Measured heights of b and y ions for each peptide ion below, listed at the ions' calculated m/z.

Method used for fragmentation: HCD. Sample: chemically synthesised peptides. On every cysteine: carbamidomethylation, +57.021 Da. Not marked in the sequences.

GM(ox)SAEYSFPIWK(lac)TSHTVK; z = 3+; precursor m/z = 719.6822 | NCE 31
<peaks>
147.113 (97) y1
205.064 (98) b2
246.181 (15) y2
292.096 (27) b3
336.687 (3) y6²⁺
347.229 (17) y3
484.288 (14) y4
492.176 (15) b5
529.785 (13) y8²⁺
571.320 (17) y5
634.854 (50) y10²⁺
655.239 (1) b6
672.367 (67) y6
708.388 (43) y11²⁺
742.271 (1) b7
751.904 (11) y12²⁺
833.435 (12) y13²⁺
872.484 (47) y7
889.340 (2) b8
897.957 (1) y14²⁺
933.475 (10) y15²⁺
976.991 (10) y16²⁺
1050.509 (4) y17²⁺
1058.563 (64) y8
1171.647 (5) y9
1268.700 (100) y10
1415.768 (1) y11
</peaks>

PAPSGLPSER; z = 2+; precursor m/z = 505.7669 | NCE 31
<peaks>
169.097 (40) b2
175.119 (12) y1
266.150 (2) b3
304.162 (1) y2
353.182 (1) b4
373.196 (1) y7²⁺
391.194 (1) y3
410.203 (2) b5
421.722 (100) y8²⁺
457.241 (11) y9²⁺
488.246 (55) y4
523.287 (2) b6
601.330 (5) y5
658.352 (30) y6
745.384 (44) y7
836.415 (1) b9
842.437 (80) y8
913.474 (7) y9
</peaks>

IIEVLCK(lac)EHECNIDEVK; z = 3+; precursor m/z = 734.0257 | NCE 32
<peaks>
147.113 (89) y1
227.175 (100) b2
246.181 (36) y2
356.218 (62) b3
359.193 (25) y6²⁺
375.224 (20) y3
455.286 (16) b4
490.251 (28) y4
568.370 (2) b5
717.378 (13) y6
728.401 (5) b6
922.930 (5) y14²⁺
928.517 (2) b7
987.451 (1) y15²⁺
1027.482 (2) b16²⁺
1194.619 (1) b9
1323.661 (5) b10
</peaks>

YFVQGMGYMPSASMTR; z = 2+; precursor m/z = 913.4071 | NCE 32
<peaks>
175.119 (16) y1
276.167 (6) y2
311.139 (100) b2
407.207 (5) y3
410.207 (18) b3
494.239 (8) y4
538.266 (2) b4
565.276 (4) y5
595.287 (7) b5
652.308 (4) y6
726.328 (3) b6
749.361 (92) y7
783.349 (2) b7
880.402 (40) y8
946.413 (1) b8
1043.465 (15) y9
1077.453 (1) b9
1100.486 (64) y10
1231.527 (22) y11
1288.548 (58) y12
1416.607 (22) y13
1419.607 (2) b13
1515.675 (6) y14
</peaks>

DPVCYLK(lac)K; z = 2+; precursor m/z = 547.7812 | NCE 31
<peaks>
147.113 (100) y1
213.087 (89) b2
312.155 (38) b3
347.229 (51) y2
392.207 (2) y5²⁺
441.741 (6) y6²⁺
460.313 (33) y3
472.186 (1) b4
474.728 (8) b7²⁺
623.376 (53) y4
635.249 (1) b5
748.333 (2) b6
783.407 (9) y5
882.475 (1) y6
979.528 (1) y7
</peaks>

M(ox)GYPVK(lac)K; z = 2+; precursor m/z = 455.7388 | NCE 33
<peaks>
147.113 (14) y1
205.064 (30) b2
272.179 (15) y4²⁺
347.229 (68) y2
368.127 (28) b3
446.297 (11) y3
543.350 (100) y4
706.413 (9) y5
763.435 (7) y6
</peaks>

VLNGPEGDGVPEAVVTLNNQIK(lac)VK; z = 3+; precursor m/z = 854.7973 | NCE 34
<peaks>
147.113 (94) y1
213.160 (25) b2
246.181 (27) y2
446.297 (63) y3
801.483 (29) y6
839.389 (33) b9
915.526 (66) y7
938.458 (100) b10
948.525 (86) y17²⁺
1129.658 (79) y9
1235.590 (41) b13
</peaks>

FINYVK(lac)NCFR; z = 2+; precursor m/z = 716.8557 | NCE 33
<peaks>
175.119 (68) y1
261.160 (100) b2
322.187 (34) y2
375.203 (76) b3
538.266 (16) b4
</peaks>

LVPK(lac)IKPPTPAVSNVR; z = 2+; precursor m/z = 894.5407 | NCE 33
<peaks>
175.119 (8) y1
213.160 (3) b2
274.187 (1) y2
510.329 (2) b4
519.291 (10) y10²⁺
583.338 (3) y11²⁺
742.421 (4) y7
788.464 (25) y14²⁺
940.521 (8) y9
1037.574 (100) y10
1165.669 (23) y11
1278.753 (11) y12
1478.869 (2) y13
1575.922 (4) y14
</peaks>

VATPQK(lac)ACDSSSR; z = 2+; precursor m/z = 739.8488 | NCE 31
<peaks>
171.113 (100) b2
175.119 (21) y1
262.151 (7) y2
272.160 (38) b3
349.183 (15) y3
391.659 (2) y7²⁺
436.215 (44) y4
464.731 (44) b8²⁺
497.272 (11) b5
551.242 (15) y5
697.388 (4) b6
768.425 (1) b7
</peaks>

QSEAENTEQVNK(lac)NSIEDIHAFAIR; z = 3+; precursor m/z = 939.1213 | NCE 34
<peaks>
175.119 (53) y1
216.098 (32) b2
288.203 (6) y2
345.140 (10) b3
359.240 (13) y3
506.309 (11) y4
577.346 (21) y5
714.405 (32) y6
827.489 (16) y7
942.516 (18) y8
1071.558 (100) y9
1184.642 (12) y10
1271.674 (22) y11
1385.717 (16) y12
1699.876 (16) y14
</peaks>

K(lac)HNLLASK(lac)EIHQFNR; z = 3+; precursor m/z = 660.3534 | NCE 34
<peaks>
175.119 (28) y1
289.162 (9) y2
338.182 (100) b2
351.178 (32) y5²⁺
407.720 (6) y6²⁺
436.230 (25) y3
452.225 (22) b3
564.289 (55) y4
565.309 (21) b4
572.299 (6) y8²⁺
615.815 (14) y9²⁺
651.333 (20) y10²⁺
678.393 (13) b5
701.348 (73) y5
707.875 (15) y11²⁺
708.386 (17) b11²⁺
749.430 (15) b6
764.418 (11) y12²⁺
814.432 (31) y6
821.439 (19) y13²⁺
836.462 (6) b7
889.968 (4) y14²⁺
943.474 (35) y7
1036.579 (8) b8
1143.591 (13) y8
1165.621 (13) b9
1230.623 (25) y9
1301.660 (29) y10
1414.744 (9) y11
1415.764 (5) b11
</peaks>

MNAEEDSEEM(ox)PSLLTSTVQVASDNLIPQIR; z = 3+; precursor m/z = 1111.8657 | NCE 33
<peaks>
175.119 (16) y1
246.091 (3) b2
288.203 (5) y2
446.170 (5) b4
513.314 (100) y4
575.213 (3) b5
626.398 (10) y5
690.240 (3) b6
853.525 (8) y7
968.552 (5) y8
1035.357 (8) b9
1055.584 (12) y9
1126.621 (14) y10
1225.690 (10) y11
1353.749 (7) y12
</peaks>

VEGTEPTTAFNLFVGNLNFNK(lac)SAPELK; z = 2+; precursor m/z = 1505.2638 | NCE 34
<peaks>
229.118 (28) b2
260.197 (20) y2
486.292 (100) y4
644.361 (29) y6
958.520 (21) y8
1503.780 (39) y13
1602.849 (21) y14
</peaks>